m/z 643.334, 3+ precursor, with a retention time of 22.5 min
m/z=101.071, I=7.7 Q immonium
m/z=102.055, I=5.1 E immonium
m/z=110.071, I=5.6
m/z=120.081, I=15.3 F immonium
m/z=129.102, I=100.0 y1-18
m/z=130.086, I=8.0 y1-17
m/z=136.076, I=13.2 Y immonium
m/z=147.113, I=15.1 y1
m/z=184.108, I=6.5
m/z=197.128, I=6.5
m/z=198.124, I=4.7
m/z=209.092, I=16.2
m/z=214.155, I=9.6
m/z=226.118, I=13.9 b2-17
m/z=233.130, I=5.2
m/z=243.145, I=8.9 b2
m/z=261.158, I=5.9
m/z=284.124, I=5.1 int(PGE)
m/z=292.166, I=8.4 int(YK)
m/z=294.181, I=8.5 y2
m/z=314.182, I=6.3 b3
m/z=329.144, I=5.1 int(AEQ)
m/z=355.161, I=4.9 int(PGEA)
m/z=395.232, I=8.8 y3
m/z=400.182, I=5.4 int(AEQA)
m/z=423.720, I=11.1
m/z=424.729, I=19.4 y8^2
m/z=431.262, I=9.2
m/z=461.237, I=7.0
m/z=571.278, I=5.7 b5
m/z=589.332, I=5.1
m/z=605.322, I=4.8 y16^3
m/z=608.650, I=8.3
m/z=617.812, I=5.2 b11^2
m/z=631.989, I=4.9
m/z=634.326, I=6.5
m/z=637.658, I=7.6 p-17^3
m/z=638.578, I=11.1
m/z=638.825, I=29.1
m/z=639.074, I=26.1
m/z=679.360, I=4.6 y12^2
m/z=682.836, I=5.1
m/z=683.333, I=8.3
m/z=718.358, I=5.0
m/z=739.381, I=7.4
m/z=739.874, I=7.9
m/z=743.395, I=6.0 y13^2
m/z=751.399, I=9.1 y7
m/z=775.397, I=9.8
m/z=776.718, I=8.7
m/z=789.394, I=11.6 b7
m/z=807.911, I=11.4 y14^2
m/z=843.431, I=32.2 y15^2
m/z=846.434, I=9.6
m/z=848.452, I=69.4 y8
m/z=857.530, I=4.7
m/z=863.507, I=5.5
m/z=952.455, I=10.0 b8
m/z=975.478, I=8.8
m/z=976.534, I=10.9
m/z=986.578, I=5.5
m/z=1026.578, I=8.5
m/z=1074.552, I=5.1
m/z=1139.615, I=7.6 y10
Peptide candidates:
* NKAEQAFYKPGEAVTFK (high, 99%)
Elemental formula: C89H134N22O26 | Explained intensity: 61% | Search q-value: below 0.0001 | From protein: Lipoprotein (Amuc_1622, B2ULZ8) | Order taken from the database: A6-F7, E12-V14

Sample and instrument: The material is from Akkermansia muciniphila ATCC BAA-835. Sample conditions: strain: MucT (ATCC BAA-835); material: cells; medium: basal medium; treatment: vehicle control; time: 21 h. Proteins were digested with trypsin. Precursors were fragmented using HCD; instrument: Orbitrap Exploris 480.